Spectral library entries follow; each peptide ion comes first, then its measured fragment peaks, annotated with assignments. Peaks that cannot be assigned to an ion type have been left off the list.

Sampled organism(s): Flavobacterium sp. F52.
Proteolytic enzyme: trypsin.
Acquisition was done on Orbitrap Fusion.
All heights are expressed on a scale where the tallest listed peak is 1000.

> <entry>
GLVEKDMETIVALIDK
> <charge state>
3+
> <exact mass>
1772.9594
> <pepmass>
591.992
MZ	RA	Annotation
262.139	65	y2
375.224	174	y3
472.238	73	internal VEKD
488.309	226	y4
559.344	662	y5
642.341	118	b6
658.412	1000	y6
679.372	64	y12-H2O 2+
688.374	85	y12 2+
743.892	73	y13-H2O 2+
744.395	110	y13-H2O 2+ 13C
752.896	67	y13 2+
753.396	81	y13 2+ 13C
771.494	277	y7
802.431	251	y14 2+
802.933	298	y14 2+ 13C
872.544	163	y8
902.425	228	b8
985.464	231	b9-H2O
1003.475	219	b9
//
Conf.: 0.99

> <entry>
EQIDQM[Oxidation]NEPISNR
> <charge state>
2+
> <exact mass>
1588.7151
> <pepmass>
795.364
MZ	RA	Annotation
258.108	85	b2
289.163	76	y2
353.181	52	b3-H2O
371.193	167	b3
376.192	421	y3
468.205	66	b4-H2O
586.329	1000	y5
596.266	63	b5-H2O
610.275	61	y10 2+
666.812	176	y11 2+
715.372	182	y6
743.304	51	b6-H2O
761.311	112	b6
763.364	80	precursor-CH4SO 2+
786.357	165	precursor-H2O 2+
786.852	266	precursor-NH3 2+
829.414	182	y7
976.451	88	y8
986.389	58	b8-H2O
1004.395	104	b8
1219.535	89	y10
//
Conf.: 0.99

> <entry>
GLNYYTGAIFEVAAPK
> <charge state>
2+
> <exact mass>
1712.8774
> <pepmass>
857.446
MZ	RA	Annotation
244.168	81	y2
285.156	585	b3
315.202	122	y3
386.236	109	y4
420.221	462	a4
441.178	88	internal NYY
448.219	361	b4
485.308	135	y5
583.289	133	a5
611.279	391	b5
614.348	161	y6
624.840	80	y12-H2O 2+
694.324	138	b6-H2O
695.303	90	b6-NH3
712.326	68	b6
761.414	335	y7
823.367	70	b8-NH3
840.385	129	b8
848.940	264	precursor-NH3 2+
874.501	314	y8
945.539	131	y9
1002.560	800	y10
1103.607	1000	y11
1266.669	156	y12
//
Conf.: 0.99

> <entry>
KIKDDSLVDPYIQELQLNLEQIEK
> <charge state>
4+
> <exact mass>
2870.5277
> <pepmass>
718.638
MZ	RA	Annotation
507.773	493	b9 2+
556.302	392	b10 2+
637.833	813	b11 2+
646.339	421	y5
687.357	329	b6
694.375	409	b12 2+
758.402	548	b13 2+
759.422	555	y6
800.448	334	b7
822.926	841	b14 2+
823.427	926	b14 2+ 13C
856.436	243	y7-NH3
873.464	1000	y7
879.470	198	b15 2+
899.519	247	b8
986.544	827	y8
1014.541	349	b9
1114.607	238	y9
//
Conf.: 0.99

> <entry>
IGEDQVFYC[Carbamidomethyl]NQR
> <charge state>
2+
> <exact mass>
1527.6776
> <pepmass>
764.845
MZ	RA	Annotation
303.177	57	y2
387.187	53	a4
415.182	196	b4
417.219	69	y3
430.156	100	internal GEDQ
526.211	91	b5-NH3
543.243	184	b5
577.250	379	y4
614.313	65	a6
624.298	58	b6-H2O
625.281	102	b6-NH3
642.308	252	b6
740.312	800	y5
755.842	429	precursor-H2O 2+
887.382	1000	y6
986.447	350	y7
1229.537	53	y9
//
Conf.: 0.99